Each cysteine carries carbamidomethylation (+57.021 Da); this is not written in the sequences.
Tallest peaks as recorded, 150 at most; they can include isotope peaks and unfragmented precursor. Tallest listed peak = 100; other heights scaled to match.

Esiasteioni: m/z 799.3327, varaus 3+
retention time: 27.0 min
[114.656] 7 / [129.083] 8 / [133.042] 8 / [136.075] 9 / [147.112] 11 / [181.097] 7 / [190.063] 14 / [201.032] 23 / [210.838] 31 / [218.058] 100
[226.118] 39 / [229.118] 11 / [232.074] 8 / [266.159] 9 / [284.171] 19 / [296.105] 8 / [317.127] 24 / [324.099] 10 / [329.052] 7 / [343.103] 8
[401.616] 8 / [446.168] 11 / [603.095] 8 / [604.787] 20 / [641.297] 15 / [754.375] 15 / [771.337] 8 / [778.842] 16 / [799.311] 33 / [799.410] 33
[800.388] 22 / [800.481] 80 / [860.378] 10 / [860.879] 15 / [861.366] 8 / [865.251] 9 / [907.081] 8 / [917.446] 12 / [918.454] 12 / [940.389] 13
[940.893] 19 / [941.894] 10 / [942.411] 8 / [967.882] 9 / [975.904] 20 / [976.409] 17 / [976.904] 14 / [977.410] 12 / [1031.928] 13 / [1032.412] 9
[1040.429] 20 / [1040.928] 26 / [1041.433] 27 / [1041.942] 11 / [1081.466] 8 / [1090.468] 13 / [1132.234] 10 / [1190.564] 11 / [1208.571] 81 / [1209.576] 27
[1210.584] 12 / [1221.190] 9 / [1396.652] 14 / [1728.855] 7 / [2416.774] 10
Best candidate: GCVEACYCSTPGHYLNNEHK
Assignment confidence: confident
Next best: none found
Modified residues: only the fixed ones
Theoretical neutral mass: 2394.9780 Da
Mass error: -0.7 ppm
Explained intensity: 61%
Backbone bonds with an ion: 13 of 19
From protein: Mucin-5AC-like (LOC116293413, A0A6P8HLS4)
Neutral mass: 2394.976 Da
Peak assignments: 133.042 -> immonium C(cam), 136.075 -> immonium Y, 147.112 -> y1, 190.063 -> a2, 218.058 -> b2, 229.118 -> int. VE, 232.074 -> int. AC, 266.159 -> y2-H2O, 284.171 -> y2, 296.105 -> int. CY-CO, 317.127 -> b3, 324.099 -> int. CY, 446.168 -> b4, 604.787 -> y10^2, 641.297 -> y5, 754.375 -> y6, 778.842 -> y13^2, 860.378 -> y14^2, 860.879 -> y14^2 13C, 917.446 -> y7, 918.454 -> y7 13C, 940.389 -> y15^2, 940.893 -> y15^2 13C, 975.904 -> y16^2, 976.409 -> y16^2 13C, 976.904 -> y16^2 13C2, 977.410 -> y16^2 13C3, 1031.928 -> y17-NH3^2, 1040.429 -> y17^2, 1040.928 -> y17^2 13C, 1041.433 -> y17^2 13C2, 1041.942 -> y17^2 13C3, 1190.564 -> y10-H2O, 1208.571 -> y10, 1209.576 -> y10 13C, 1210.584 -> y10 13C2, 1396.652 -> y12

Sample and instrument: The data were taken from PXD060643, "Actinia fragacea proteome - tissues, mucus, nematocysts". Taxon: Actinia fragacea. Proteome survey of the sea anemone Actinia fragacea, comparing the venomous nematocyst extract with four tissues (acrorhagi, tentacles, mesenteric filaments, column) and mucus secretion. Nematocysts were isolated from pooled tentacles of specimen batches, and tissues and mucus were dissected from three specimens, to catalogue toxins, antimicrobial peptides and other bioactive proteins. Recorded for this sample: extract: SDT buffer protein extract, trypsin digest. Protease for the digest: trypsin. Spectra were acquired on Q Exactive HF.